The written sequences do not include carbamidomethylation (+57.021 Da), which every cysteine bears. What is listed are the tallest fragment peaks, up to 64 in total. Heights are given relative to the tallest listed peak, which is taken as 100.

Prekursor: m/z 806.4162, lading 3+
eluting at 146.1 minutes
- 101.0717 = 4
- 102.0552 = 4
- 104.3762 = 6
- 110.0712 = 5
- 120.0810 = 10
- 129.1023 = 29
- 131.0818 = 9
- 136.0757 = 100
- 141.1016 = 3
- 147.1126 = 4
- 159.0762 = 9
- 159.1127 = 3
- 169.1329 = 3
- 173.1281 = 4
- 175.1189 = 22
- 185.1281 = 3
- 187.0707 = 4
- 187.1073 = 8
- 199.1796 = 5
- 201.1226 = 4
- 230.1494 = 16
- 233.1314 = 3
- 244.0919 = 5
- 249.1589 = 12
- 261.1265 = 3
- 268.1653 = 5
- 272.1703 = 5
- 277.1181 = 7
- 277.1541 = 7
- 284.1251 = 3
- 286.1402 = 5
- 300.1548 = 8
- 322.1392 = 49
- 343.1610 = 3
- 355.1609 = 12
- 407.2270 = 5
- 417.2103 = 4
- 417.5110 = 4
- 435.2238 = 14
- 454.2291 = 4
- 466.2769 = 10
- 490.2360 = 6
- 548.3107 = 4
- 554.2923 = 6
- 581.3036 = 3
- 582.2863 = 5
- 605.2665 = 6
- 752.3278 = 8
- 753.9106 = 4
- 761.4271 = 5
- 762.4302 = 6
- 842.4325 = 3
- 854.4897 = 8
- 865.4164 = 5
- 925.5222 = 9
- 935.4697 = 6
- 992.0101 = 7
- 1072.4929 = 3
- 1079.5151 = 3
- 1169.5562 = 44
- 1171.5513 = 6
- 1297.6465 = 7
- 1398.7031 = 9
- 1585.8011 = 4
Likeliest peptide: SAYLIADVSVTKPAQYEDYKR - 99%
Modified residues: none
Calculated monoisotopic mass: 2416.2274 Da
Error: -0.3 ppm
Intensity explained: 65%
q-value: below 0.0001
From protein: PF07045 family protein (L490_3478, A0ABR4RJ35)
Location: 2-22
Peak annotations: 175.1189: y1; 466.2769: y3; 581.3036: y4; 1169.5562: y9; 1297.6465: y10; 1398.7031: y11; 842.4325: y14 2+; 935.4697: y16 2+; 992.0101: y17 2+; 159.0762: b2; 322.1392: b3; 435.2238: b4; 548.3107: b5; 417.2103: b4-H2O; 131.0818: a2; 407.2270: a4; 159.1127: int(VS-CO); 173.1281: int(VT-CO); 185.1281: int(IA); 187.0707: int(AD); 187.1073: int(VS); 201.1226: int(VT); 230.1494: int(TK); 249.1589: int(YL-CO); 277.1541: int(YL); 286.1402: int(ADV); 300.1548: int(IAD); 101.0717: Imm-Q; 102.0552: Imm-E; 136.0757: Imm-Y

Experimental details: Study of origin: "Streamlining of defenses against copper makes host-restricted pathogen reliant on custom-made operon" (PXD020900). In terms of species, the sample is from Bordetella bronchiseptica. Protease for the digest: trypsin. Spectra were acquired on Q Exactive.